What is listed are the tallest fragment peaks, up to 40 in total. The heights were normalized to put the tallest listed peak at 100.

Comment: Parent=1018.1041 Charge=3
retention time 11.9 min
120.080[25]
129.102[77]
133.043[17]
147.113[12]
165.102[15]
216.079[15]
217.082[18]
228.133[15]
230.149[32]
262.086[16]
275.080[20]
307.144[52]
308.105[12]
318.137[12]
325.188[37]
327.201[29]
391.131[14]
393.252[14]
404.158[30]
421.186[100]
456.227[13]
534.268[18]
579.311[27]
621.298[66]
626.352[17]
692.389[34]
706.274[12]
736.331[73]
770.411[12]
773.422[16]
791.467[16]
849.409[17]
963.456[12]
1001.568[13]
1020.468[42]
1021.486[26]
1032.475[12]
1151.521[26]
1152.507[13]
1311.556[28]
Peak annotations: 147.113 is y1, 307.144 is y2, 421.186 is y3, 534.268 is y4, 621.298 is y5, 736.331 is y6, 849.409 is y7, 963.456 is y8, 1020.468 is y9, 1151.521 is y10, 1311.556 is y11, 217.082 is b2, 770.411 is b7, 1032.475 is b9, 129.102 is y1-H2O, 404.158 is y3-NH3, 228.133 is internal-VQ, 230.149 is internal-TK, 262.086 is internal-NM[+15.9949], 275.080 is internal-NC[+57.0215], 308.105 is internal-FC[+57.0215], 325.188 is internal-PVQ, 327.201 is internal-TKP, 391.131 is internal-NM[+15.9949]E, 456.227 is internal-PVQM, 120.080 is immonium F, 133.043 is immonium C(cam)
Candidate sequences:
- TDTKPVQMMNM[+15.9949]EATFC[+57.0215]MGNIDSINC[+57.0215]K, probability 0.75
- TDTKPVQMM[+15.9949]NMEATFC[+57.0215]MGNIDSINC[+57.0215]K, probability 0.10
- TDTKPVQM[+15.9949]MNMEATFC[+57.0215]MGNIDSINC[+57.0215]K, probability 0.10
Localization is not certain.
Precursor neutral mass: 3051.290 Da

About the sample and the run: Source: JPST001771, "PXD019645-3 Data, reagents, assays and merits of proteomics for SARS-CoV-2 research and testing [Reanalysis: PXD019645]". Sample conditions: material: cells. The sample was digested using trypsin. These spectra were measured on Orbitrap Fusion Lumos.